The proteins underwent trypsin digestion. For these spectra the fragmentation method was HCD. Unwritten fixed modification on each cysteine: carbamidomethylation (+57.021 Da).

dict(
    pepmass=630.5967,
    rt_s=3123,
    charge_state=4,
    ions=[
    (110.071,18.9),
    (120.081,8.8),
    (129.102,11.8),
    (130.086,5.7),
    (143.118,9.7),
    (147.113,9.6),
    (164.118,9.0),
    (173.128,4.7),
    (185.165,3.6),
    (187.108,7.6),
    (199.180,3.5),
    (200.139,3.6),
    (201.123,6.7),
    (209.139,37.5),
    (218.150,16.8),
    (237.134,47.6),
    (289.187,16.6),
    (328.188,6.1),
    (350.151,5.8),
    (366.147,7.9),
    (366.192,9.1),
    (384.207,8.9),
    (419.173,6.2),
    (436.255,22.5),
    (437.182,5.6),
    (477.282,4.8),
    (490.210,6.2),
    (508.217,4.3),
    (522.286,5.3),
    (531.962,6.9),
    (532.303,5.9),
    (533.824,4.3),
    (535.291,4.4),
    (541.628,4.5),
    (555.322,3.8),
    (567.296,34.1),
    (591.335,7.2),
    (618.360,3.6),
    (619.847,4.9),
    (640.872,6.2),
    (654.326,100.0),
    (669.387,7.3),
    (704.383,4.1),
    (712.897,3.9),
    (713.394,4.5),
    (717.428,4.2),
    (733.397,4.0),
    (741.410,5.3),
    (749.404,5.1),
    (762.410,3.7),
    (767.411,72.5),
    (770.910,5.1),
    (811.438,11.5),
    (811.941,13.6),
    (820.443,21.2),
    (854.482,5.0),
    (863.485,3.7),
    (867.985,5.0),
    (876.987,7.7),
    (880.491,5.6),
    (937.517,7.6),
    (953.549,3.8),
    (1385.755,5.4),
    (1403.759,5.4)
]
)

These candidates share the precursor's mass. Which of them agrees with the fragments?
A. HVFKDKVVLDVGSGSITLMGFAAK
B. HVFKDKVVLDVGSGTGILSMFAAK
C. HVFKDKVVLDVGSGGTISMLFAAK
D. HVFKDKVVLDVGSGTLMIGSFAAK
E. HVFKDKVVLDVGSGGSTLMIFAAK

Option B.

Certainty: 0.99
Annotation: imm H at 110.071; imm F at 120.081; y1-H2O at 129.102; y1-NH3 at 130.086; y1 at 147.113; y2-H2O at 200.139; y2-NH3 at 201.123; a2 at 209.139; y2 at 218.150; b2 at 237.134; y3 at 289.187; internal-VLD at 328.188; internal-MFA at 350.151; internal-SMF at 366.147; b3-H2O at 366.192; b3 at 384.207; y4 at 436.255; internal-SMFA at 437.182; b8^2 at 477.282; b9^2 at 533.824; y5 at 567.296; b10^2 at 591.335; b11^2 at 640.872; y6 at 654.326; b12^2 at 669.387; b13-NH3^2 at 704.383; b13^2 at 712.897; b13^2+i at 713.394; b14^2 at 741.410; y7-H2O at 749.404; y7 at 767.411; b16-H2O^2 at 811.438; b16-H2O^2+i at 811.941; b16^2 at 820.443; b7 at 854.482; b17-H2O^2 at 867.985; b17^2 at 876.987; y8 at 880.491; y9 at 937.517; b8 at 953.549